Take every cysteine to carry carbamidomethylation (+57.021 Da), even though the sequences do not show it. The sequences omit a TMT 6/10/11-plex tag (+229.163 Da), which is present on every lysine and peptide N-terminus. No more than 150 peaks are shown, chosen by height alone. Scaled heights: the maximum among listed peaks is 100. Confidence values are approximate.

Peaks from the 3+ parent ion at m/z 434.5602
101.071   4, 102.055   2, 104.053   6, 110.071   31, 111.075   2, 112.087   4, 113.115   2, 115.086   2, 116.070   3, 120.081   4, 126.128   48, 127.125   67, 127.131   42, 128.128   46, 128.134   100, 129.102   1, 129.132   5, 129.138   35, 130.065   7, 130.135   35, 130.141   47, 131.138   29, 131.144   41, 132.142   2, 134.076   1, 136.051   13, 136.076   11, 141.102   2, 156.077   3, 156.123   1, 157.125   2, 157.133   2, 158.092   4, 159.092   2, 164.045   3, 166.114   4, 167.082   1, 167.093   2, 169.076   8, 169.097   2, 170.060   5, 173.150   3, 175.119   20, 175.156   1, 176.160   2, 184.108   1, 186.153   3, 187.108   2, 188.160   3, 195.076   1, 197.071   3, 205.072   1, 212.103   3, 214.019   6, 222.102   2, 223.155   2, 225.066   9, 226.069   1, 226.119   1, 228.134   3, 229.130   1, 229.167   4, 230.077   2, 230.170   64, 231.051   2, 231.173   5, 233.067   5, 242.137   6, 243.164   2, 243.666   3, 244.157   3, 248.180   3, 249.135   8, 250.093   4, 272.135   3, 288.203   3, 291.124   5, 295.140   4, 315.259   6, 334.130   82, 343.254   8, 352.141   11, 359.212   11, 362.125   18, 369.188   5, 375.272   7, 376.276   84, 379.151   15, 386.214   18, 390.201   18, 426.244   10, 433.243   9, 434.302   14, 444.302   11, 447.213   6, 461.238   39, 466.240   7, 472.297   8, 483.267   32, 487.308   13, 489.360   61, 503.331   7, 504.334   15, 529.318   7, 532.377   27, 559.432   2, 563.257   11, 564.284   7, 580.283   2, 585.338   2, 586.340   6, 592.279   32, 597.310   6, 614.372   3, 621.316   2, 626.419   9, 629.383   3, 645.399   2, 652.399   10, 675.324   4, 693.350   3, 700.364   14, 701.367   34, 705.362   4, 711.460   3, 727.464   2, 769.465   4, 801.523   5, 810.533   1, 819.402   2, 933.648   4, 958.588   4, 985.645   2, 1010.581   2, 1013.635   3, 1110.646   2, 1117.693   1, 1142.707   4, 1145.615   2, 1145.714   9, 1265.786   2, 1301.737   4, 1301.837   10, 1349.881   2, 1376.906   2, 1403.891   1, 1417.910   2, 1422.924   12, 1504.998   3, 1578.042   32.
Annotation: 175.119 is y1 +R, 386.214 is y3 +PN, 483.267 is y4 +P, 242.137 is y4^2, 597.310 is y5 +N, 390.201 is b1 +C, 461.238 is b2 +A, 592.279 is b3 +M, 705.362 is b4 +L, 819.402 is b5 +N, 158.092 is y1-NH3, 272.135 is y2-NH3, 369.188 is y3-NH3, 466.240 is y4-NH3, 580.283 is y5-NH3, 564.284 is a3, 104.053 is M immonium, 112.087 is R-NH3 immonium, 230.170 is intact tag, 126.128 is reporter, 127.125 is reporter, 127.131 is reporter, 128.128 is reporter, 128.134 is reporter, 129.132 is reporter, 129.138 is reporter, 130.135 is reporter, 130.141 is reporter, 131.138 is reporter, 131.144 is reporter, 132.142 is reporter M+1, 231.173 is intact tag M+1
Candidate: CAMLNPPNR
Match confidence: 99%
Mods: only the fixed ones; Theoretical neutral mass: 1300.6583 Da; Precursor error: +0.4 ppm; Bonds covered: 7 of 8; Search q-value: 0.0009; From protein: Elafin (PI3, P19957); Neutral mass: 1300.659 Da; Order not shown by the fragments: P7-N8

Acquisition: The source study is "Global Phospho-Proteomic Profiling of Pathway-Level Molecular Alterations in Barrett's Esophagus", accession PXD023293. Taxon: Homo sapiens. Sample conditions: material: esophageal biopsy; multiplexed: Barrett's esophagus, paired adjacent normal and non-Barrett's control biopsies. Protein digestion was performed with trypsin. Spectra from Q Exactive HF-X. The peak lists were processed by MaxQuant, which moves fragments of known charge to their 1+ m/z.